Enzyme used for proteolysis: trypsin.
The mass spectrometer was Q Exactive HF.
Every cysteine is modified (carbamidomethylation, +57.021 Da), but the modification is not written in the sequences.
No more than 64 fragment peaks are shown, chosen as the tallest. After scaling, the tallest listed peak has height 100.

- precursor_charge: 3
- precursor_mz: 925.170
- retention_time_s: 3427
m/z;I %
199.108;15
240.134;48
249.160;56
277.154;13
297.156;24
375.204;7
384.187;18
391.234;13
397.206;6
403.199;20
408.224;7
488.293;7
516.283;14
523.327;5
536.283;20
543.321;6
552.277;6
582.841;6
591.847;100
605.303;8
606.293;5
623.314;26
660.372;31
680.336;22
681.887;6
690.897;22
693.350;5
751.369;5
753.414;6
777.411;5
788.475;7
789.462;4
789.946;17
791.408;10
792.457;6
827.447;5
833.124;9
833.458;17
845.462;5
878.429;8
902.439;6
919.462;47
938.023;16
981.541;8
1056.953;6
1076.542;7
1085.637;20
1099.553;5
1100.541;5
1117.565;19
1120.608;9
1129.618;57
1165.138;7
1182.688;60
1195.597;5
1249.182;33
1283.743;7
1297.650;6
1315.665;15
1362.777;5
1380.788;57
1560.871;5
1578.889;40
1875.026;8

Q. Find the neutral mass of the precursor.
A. It comes to 2772.488 Da, via (m/z − 1.00728) × 3.

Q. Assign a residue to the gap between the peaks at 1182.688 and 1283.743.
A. Gap of 101.055 observed, consistent with residue mass 101.048 for threonine (T).

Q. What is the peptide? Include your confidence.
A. YIPAAPAQSPAQPTPTPPTVKPATPFK - 0.99

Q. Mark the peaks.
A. 391.234 y3 | 660.372 y6 | 788.475 y7 | 1085.637 y10 | 543.321 y10++ | 1182.688 y11 | 591.847 y11++ | 1283.743 y12 | 1380.788 y13 | 690.897 y13++ | 1578.889 y15 | 789.946 y15++ | 1875.026 y18 | 938.023 y18++ | 981.541 y19++ | 1129.618 y22++ | 1165.138 y23++ | 1249.182 y25++ | 833.124 y25+++ | 277.154 b2 | 516.283 b5 | 1195.597 b12 | 582.841 y11-H2O++ | 1362.777 y13-H2O | 681.887 y13-H2O++ | 1560.871 y15-H2O | 845.462 y16-NH3++ | 1120.608 y22-H2O++ | 249.160 a2 | 199.108 internal PT | 240.134 internal PAA | 297.156 internal PAQ | 384.187 internal PAQS | 397.206 internal PTPT | 408.224 internal PAAPA | 523.327 internal PPTVK | 536.283 internal PAAPAQ | 552.277 internal PAQSPA | 833.458 y25+++ 13C